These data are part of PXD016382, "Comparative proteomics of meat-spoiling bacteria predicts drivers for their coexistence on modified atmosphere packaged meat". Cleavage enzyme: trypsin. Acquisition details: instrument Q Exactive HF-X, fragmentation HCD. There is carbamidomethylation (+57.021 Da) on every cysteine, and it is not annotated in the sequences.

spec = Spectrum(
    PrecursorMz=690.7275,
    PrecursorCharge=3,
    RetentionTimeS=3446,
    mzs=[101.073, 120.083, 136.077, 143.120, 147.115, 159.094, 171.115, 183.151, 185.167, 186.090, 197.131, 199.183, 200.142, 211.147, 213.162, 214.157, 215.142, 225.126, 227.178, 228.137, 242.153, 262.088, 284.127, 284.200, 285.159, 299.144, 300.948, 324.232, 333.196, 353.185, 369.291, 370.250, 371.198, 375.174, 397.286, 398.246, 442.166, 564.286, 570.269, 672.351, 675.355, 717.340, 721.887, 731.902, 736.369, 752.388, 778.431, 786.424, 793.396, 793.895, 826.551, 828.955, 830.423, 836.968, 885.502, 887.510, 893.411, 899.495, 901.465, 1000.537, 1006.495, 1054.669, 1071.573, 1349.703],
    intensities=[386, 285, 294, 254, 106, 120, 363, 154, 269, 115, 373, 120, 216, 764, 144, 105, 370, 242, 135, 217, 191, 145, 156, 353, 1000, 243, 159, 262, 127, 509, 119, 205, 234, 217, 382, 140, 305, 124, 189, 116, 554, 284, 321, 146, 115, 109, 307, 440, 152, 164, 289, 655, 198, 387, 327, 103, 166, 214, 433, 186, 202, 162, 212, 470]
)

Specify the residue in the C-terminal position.
K (lysine).

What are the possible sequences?
1) VANLPLIPESHIPDQLWK [high]

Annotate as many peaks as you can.
* 285.159 = b(3)
* 675.355 = y(11)²⁺
* 1349.703 = y(11)
* 786.424 = y(6)
* 836.968 = y(14)²⁺
* 101.073 = imm. Q
* 171.115 = b(2)
* 324.232 = int. LPL
* 143.120 = a(2)
* 370.250 = a(4)
* 731.902 = y(12)²⁺
* 398.246 = b(4)
* 333.196 = y(2)
* 564.286 = int. PESHI
* 159.094 = imm. W
* 147.115 = y(1)